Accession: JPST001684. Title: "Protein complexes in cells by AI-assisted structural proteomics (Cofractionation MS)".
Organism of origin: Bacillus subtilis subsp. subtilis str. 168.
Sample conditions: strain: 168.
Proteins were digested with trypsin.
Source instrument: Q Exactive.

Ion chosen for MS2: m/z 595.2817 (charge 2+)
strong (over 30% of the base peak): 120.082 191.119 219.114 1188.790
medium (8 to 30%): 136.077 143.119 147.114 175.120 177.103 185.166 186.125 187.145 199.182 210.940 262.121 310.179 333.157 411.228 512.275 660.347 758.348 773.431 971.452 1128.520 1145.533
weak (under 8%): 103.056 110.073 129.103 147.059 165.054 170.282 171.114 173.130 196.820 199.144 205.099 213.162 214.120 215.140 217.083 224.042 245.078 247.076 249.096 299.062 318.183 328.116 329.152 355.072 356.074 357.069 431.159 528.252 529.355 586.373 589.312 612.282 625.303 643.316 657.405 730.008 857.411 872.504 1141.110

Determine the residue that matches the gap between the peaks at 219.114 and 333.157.
The separation is 114.043, consistent with asparagine (N) at residue mass 114.043.

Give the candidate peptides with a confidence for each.
AFNVDMTTYK
Chance of being right: 99%
Competing matches: -

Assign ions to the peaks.
- Imm-F, 120.082
- a2, 191.119
- b2, 219.114
- y8, 971.452
- y6, 758.348
- b3, 333.157
- y2, 310.179
- y1, 147.114
- internal NV-CO, 186.125
- Imm-Y, 136.077
- internal FN, 262.121
- y4, 512.275
- y3, 411.228
- y7, 857.411
- y5, 643.316
- y1-H2O, 129.103
- internal NV, 214.120
- y5-H2O, 625.303
- internal DM, 247.076

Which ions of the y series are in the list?
y1, y2, y3, y4, y5, y6, y7 and y8.

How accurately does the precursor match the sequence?
Since the calculated m/z is 595.2815, the error works out to +0.3 ppm.

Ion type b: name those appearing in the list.
b2 and b3.